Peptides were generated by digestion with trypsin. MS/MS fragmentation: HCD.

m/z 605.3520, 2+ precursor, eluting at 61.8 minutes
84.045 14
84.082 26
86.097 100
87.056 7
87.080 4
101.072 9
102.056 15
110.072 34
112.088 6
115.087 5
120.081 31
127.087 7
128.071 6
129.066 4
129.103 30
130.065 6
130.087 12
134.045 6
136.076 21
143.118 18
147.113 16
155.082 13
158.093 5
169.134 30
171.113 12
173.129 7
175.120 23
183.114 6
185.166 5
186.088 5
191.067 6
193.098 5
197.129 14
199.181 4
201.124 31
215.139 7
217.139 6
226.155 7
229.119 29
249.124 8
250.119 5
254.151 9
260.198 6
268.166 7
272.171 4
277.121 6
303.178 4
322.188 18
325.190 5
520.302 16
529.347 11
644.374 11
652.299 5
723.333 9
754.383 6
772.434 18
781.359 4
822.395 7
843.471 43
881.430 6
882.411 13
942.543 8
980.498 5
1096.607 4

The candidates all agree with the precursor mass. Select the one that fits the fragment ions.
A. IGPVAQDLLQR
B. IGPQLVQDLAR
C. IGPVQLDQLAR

The answer is A. Matched b and y fragment ions: 11 for A, 6 for B and 7 for C.

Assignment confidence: firm
Peak assignments: {"175.120": "y1 +R", "303.178": "y2 +Q", "529.347": "y4 +LL", "644.374": "y5 +D", "772.434": "y6 +Q", "843.471": "y7 +A", "942.543": "y8 +V", "520.302": "y9^2+ +P", "1096.607": "y10 +G", "171.113": "b2 +IG", "268.166": "b3 +P", "158.093": "y1-17", "143.118": "a2", "254.151": "int. GPV", "325.190": "int. GPVA", "84.045": "imm. Q-17", "86.097": "imm. L/I", "101.072": "imm. Q", "112.088": "imm. R-17"}